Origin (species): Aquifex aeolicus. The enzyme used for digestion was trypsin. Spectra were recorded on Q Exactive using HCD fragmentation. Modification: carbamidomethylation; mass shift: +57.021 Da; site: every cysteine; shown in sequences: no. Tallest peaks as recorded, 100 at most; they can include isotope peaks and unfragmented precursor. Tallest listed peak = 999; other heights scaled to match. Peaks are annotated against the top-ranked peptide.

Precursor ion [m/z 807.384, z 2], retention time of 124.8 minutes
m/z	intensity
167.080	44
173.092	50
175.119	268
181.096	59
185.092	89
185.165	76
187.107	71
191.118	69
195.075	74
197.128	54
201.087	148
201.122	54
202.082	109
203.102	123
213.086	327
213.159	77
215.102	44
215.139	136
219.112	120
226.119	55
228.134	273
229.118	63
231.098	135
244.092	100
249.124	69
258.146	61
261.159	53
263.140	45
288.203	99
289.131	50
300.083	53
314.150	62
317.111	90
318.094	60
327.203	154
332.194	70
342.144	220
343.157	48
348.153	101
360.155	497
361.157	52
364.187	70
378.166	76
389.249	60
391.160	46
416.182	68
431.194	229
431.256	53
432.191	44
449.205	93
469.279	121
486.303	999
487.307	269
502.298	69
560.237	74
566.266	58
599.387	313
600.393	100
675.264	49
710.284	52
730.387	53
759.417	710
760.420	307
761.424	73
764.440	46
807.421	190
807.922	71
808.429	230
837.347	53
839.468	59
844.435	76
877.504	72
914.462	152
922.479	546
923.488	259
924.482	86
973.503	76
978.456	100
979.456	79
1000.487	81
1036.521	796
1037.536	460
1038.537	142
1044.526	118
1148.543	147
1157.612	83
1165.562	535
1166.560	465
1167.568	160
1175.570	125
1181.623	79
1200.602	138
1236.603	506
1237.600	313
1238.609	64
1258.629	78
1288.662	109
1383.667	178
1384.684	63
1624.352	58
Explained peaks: 175.12 y1, 288.20 y2, 389.25 y3, 486.30 y4, 599.39 y5, 759.42 y6, 922.48 y7, 1036.52 y8, 1165.56 y9, 1236.60 y10, 1383.67 y11, 231.10 b2, 378.17 b3, 449.21 b4, 469.28 y4-NH3, 1148.54 y9-NH3, 213.09 b2-H2O, 360.16 b3-H2O, 431.19 b4-H2O, 560.24 b5-H2O, 675.26 b6-NH3, 837.35 b7-H2O, 203.10 a2, 173.09 int. AE-CO, 191.12 int. FA-CO, 197.13 int. TL-H2O, 201.09 int. AE, 215.14 int. TL, 219.11 int. FA, 244.09 int. EN, 249.12 int. TF, 348.15 int. FAE, 361.16 b3-H2O+i, 487.31 y4+i, 600.39 y5+i, 760.42 y6+i, 761.42 y6+2i, 923.49 y7+i, 1166.56 y9+i, 1167.57 y9+2i, 1237.60 y10+i, 1238.61 y10+2i
What it could be:
1. ETFAENYCLPTLR, firm
PTMs: only the fixed ones | Monoisotopic mass: 1612.7555 Da | Matched intensity: 65% | Bond coverage: 11 of 12 | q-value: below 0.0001 | Protein match: Argininosuccinate synthase (argG, O67213) | Protein positions: 65-77